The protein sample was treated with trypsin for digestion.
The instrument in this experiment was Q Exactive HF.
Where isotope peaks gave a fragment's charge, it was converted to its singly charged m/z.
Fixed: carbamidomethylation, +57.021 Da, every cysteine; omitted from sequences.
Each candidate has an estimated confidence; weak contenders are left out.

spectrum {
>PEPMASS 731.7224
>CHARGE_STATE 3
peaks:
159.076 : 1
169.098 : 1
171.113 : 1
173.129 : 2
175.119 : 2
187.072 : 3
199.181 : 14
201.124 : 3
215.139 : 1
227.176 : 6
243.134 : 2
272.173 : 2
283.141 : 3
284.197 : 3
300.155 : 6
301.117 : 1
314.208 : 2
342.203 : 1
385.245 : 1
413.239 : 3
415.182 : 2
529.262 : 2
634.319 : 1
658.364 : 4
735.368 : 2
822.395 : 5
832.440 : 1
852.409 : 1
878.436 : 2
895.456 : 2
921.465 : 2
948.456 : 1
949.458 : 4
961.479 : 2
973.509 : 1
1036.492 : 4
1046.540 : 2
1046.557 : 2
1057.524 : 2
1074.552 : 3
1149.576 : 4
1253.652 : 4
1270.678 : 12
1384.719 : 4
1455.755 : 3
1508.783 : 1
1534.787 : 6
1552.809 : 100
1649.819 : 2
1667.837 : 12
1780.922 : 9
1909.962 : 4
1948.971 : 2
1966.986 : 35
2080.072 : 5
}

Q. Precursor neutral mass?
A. It is 2192.145 Da, since (m/z − 1.00728) × 3 gives that value.

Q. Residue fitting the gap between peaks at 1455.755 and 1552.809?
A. The gap comes to 97.054. The residue that fits is proline (P), residue mass 97.053.

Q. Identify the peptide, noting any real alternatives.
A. ILGELDPANPVTSLDETRPR
Match probability: 99%

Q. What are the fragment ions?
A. int GE-CO 159.076, int PA 169.098, int LG 171.113, int VT-CO 173.129, y1 175.119, int GE 187.072, a2 199.181, int VT 201.124, int EL-CO 215.139, b2 227.176, int EL 243.134, y2 272.173, int PAN 283.141, b3 284.197, int LGE 300.155, a4 385.245, b4 413.239, int GELD 415.182, y9-NH3^2+ 529.262, y5 658.364, y8 973.509, y9-NH3 1057.524, y9 1074.552, y11-NH3 1253.652, y11 1270.678, y12 1384.719, y13 1455.755, y14-H2O 1534.787, y14 1552.809, y15-H2O 1649.819, y15 1667.837, y16 1780.922, y17 1909.962, y18-H2O 1948.971, y18 1966.986, y19 2080.072

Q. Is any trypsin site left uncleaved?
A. No.

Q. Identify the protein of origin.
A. Lysine--tRNA ligase (lysS, A0ABY3Z3N2), residues 441 to 460.

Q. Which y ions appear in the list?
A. y1, y2, y5, y8, y9, y11, y12, y13, y14, y15, y16, y17, y18 and y19.